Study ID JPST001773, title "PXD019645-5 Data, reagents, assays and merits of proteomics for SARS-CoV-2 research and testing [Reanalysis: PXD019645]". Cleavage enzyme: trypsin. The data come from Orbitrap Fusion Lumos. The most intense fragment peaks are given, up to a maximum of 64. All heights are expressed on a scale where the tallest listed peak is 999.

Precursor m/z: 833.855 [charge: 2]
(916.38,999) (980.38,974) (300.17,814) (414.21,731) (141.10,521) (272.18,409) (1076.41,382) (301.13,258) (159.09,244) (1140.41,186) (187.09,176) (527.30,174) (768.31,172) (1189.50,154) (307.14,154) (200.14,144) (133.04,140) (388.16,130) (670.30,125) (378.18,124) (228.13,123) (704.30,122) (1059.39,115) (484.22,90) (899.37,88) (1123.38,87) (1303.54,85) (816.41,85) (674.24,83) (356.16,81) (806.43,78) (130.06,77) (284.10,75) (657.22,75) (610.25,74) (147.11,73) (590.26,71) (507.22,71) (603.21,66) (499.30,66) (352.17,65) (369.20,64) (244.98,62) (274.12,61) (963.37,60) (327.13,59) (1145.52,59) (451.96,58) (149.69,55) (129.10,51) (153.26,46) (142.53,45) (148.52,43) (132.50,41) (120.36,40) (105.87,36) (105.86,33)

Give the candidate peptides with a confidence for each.
LWNLC[+57.0215]PDNM[+15.9949]EAC[+57.0215]K
Confidence in the match: 0.99

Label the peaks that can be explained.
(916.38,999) [y_8-CH4SO] (980.38,974) [y_8] (300.17,814) [b_2] (414.21,731) [b_3] (141.10,521) [?] (272.18,409) [a_2] (1076.41,382) [y_9-CH4SO] (301.13,258) [internal WN] (159.09,244) [immonium W] (1140.41,186) [y_9] (187.09,176) [?] (527.30,174) [b_4] (768.31,172) [y_6] (1189.50,154) [y_10-CH4SO] (307.14,154) [y_2] (200.14,144) [internal NL-CO] (133.04,140) [immonium C(cam)] (388.16,130) [internal NLC[+57.0215]] (670.30,125) [b_5-NH3] (378.18,124) [y_3] (228.13,123) [internal NL] (704.30,122) [?] (1059.39,115) [?] (484.22,90) [?] (899.37,88) [?] (1123.38,87) [y_9-NH3] (1303.54,85) [y_11-CH4SO] (816.41,85) [?] (674.24,83) [?] (356.16,81) [?] (806.43,78) [?] (130.06,77) [?] (284.10,75) [?] (657.22,75) [?] (610.25,74) [?] (147.11,73) [y_1] (590.26,71) [y_5-CH4SO] (507.22,71) [y_4] (603.21,66) [internal PDNM[+15.9949]E] (499.30,66) [?] (352.17,65) [?] (369.20,64) [?] (244.98,62) [?] (274.12,61) [internal LC[+57.0215]] (963.37,60) [?] (327.13,59) [internal PDN] (1145.52,59) [?] (451.96,58) [?] (149.69,55) [?] (129.10,51) [y_1-H2O] (153.26,46) [?] (142.53,45) [?] (148.52,43) [?] (132.50,41) [?] (120.36,40) [?] (105.87,36) [?] (105.86,33) [?]

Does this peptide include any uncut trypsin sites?
No.

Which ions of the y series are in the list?
y1, y2, y3, y4, y6, y8 and y9.

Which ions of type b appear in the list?
b2, b3 and b4.

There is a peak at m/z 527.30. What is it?
The m/z 527.30 peak is b_4, meaning the first 4 residues (LWNL), charge 1+.